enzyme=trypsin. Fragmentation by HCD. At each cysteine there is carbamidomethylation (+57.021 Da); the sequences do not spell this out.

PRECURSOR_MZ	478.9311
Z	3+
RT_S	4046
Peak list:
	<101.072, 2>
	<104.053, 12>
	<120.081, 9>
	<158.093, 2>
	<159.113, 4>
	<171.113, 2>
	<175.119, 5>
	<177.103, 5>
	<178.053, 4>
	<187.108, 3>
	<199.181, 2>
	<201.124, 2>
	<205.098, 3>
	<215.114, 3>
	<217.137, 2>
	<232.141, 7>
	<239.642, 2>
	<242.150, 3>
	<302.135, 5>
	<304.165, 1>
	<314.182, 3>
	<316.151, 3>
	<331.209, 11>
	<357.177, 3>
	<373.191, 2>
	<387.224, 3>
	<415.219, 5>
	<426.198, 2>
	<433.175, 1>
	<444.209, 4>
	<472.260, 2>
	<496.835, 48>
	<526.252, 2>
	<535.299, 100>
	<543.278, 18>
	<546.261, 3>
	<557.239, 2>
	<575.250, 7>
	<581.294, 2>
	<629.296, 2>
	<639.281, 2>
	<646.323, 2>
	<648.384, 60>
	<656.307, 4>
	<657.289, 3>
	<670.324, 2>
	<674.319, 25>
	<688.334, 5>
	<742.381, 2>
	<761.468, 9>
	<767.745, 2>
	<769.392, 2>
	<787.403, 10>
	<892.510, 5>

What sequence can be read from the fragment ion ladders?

At charge 3+, a precursor m/z of 478.9311 gives a neutral mass of 1433.771 Da.

For the y series, read from the C-terminus and start from water plus a proton (19.018):
y1 175.119: +156.101 = R
y2 232.141: +57.022 = G
y3 331.209: +99.068 = V
y5 535.299: +204.090 = a gap that fits F + G (order open)
y6 648.384: +113.085 = L/I
y7 761.468: +113.084 = L/I
y8 892.510: +131.042 = M
The whole peptide (MH+) lies 542.27 above the last y ion, matching a stretch that the mass alone does not identify

The b series is read from the N-terminus and starts from a proton (1.007):
b2 187.108: +186.101 = a gap that fits S + V (order open)
b3 302.135: +115.027 = D
b4 415.219: +113.084 = L/I
b5 543.278: +128.059 = Q
b6 674.319: +131.041 = M
b7 787.403: +113.084 = L/I

Putting the steps together: <gap 186.101>DLQMLL<gap 204.090>VGR. This is not a full sequence. L stands for leucine or isoleucine, which have the same mass.

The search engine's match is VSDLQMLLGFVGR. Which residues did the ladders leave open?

The gap of 186.101 is VS, calculated 186.100.
The gap of 204.090 is GF, calculated 204.090.
The whole peptide comes to 1433.770 Da, against 1433.771 measured.

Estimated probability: 99%
Peak annotations: 101.072 -> imm(Q) | 104.053 -> imm(M) | 120.081 -> imm(F) | 158.093 -> y1-17 | 159.113 -> a2 | 171.113 -> LG internal | 175.119 -> y1 | 177.103 -> GF-28 internal | 187.108 -> b2 | 205.098 -> GF internal | 215.114 -> y2-17 | 232.141 -> y2 | 239.642 -> y4(2+) | 242.150 -> LQ internal | 302.135 -> b3 | 304.165 -> GFV internal | 314.182 -> y3-17 | 316.151 -> SDL internal | 331.209 -> y3 | 357.177 -> DLQ internal | 373.191 -> LQM internal | 387.224 -> a4 | 415.219 -> b4 | 444.209 -> SDLQ internal | 526.252 -> b5-17 | 535.299 -> y5 | 543.278 -> b5 | 646.323 -> a6 | 648.384 -> y6 | 656.307 -> b6-18 | 657.289 -> b6-17 | 674.319 -> b6 | 761.468 -> y7 | 769.392 -> b7-18 | 787.403 -> b7 | 892.510 -> y8